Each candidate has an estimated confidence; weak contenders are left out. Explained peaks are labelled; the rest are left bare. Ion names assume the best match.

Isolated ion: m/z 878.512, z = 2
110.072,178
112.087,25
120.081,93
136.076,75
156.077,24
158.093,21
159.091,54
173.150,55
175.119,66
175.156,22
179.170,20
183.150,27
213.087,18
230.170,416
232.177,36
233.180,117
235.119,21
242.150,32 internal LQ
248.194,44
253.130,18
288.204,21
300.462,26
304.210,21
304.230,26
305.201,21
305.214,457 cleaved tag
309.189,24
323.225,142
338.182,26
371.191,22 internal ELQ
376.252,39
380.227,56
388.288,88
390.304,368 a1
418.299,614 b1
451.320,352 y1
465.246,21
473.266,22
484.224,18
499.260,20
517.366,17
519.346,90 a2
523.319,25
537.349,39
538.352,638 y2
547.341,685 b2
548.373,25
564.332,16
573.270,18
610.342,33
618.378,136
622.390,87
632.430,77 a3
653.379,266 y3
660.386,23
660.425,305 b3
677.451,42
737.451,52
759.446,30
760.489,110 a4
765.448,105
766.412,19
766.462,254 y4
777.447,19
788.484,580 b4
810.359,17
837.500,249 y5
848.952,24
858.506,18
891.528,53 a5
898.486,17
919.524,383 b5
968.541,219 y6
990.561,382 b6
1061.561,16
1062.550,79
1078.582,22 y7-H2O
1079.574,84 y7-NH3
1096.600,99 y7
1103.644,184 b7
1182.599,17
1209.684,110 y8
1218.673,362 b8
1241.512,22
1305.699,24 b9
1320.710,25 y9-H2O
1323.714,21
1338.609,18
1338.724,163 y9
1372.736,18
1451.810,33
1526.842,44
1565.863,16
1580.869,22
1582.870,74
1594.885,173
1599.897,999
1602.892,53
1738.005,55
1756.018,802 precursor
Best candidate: [TMTpro]-IELQMALDSK[TMTpro] - confident
Mods: a TMTpro tag on the N-terminus and a TMTpro tag on K10
Formula: C65[13C]14H136N14[15N]4O23S
Source protein: non-specific serine/threonine protein kinase (LOC103065877, A0A9F2WMA8)
Location: 253-262
Protein's organism: Python bivittatus
Neutral mass: 1755.009 Da

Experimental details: The analysed material came from Python bivittatus. The study asks how post-prandial cardiac hypertrophy in Burmese pythons regresses during fasting after a meal. Python ventricular tissue from several feeding timepoints (2 pythons per timepoint, 2 preparations per ventricle) was profiled by TMT-based proteomics alongside transcriptomics, and FoxO1 function was tested in cultured cardiomyocytes treated with post-fed python plasma. Sample conditions: material: heart ventricle tissue; mixed: pooled feeding timepoints (TMT multiplex). Proteins were subjected to digestion with trypsin. Spectrometer: Q Exactive HF-X. Fragment m/z values are singly charged equivalents where a charge could be assigned, and as recorded otherwise.